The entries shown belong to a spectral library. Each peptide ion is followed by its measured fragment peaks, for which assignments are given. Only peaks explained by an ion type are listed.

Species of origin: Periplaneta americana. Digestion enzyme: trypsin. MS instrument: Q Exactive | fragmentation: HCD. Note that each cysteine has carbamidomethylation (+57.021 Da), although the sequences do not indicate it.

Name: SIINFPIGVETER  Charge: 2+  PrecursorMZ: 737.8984
120.081	4	immonium F
173.129	22	a2
175.119	4	y1
201.124	27	b2
228.135	17	int(IN)
234.124	6	int(NF-CO)
262.120	2	int(NF)
296.199	2	b3-H2O
314.207	7	b3
375.203	5	int(INF)
405.209	5	y3
410.242	1	b4-H2O
411.222	1	b4-NH3
428.249	6	b4
450.744	9	y8^2
524.275	5	y9^2
534.250	5	y4
547.325	1	a5
558.291	1	b5-NH3
575.317	6	b5
633.315	2	y5
690.342	15	y6
803.428	9	y7
883.445	2	y8-NH3
900.480	100	y8
1047.549	20	y9
1144.562	2	y10-NH3
1161.594	28	y10
1257.647	2	y11-NH3
1274.671	8	y11
ID confidence: firm, 99%

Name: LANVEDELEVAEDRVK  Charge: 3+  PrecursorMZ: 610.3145
102.055	17	immonium E
129.102	4	y1-H2O
147.113	10	y1
157.134	100	a2
185.129	72	b2
186.088	20	int(AN)
186.124	64	int(NV-CO)
201.123	7	int(VE-CO)
214.120	24	int(NV)
229.119	8	int(VE)
243.134	12	int(EL)
245.077	19	int(ED)
285.156	10	int(ANV)
299.172	35	b3
343.162	7	int(NVE)
356.108	7	int(EDE-H2O)
358.161	4	int(DEL)
370.246	15	a4
374.119	16	int(EDE)
398.240	4	b4
402.283	29	y3
473.253	9	y8^2
487.205	10	int(EDEL)
517.310	22	y4
529.795	10	y9^2
585.311	7	y10-H2O^2
594.313	11	y10^2
646.354	26	y5
651.831	29	y11^2
699.378	4	y6-H2O
707.347	26	y12-H2O^2
716.353	79	y12^2
717.390	94	y6
754.322	9	b7-NH3
765.887	34	y13^2
771.360	11	b7
814.396	14	y14-NH3^2
816.460	71	y7
822.908	66	y14^2
849.909	10	y15-NH3^2
858.428	44	y15^2
927.483	10	y8-H2O
945.502	65	y8
1058.586	31	y9
1187.627	15	y10
1302.659	24	y11
1431.696	28	y12
ID confidence: firm, 99%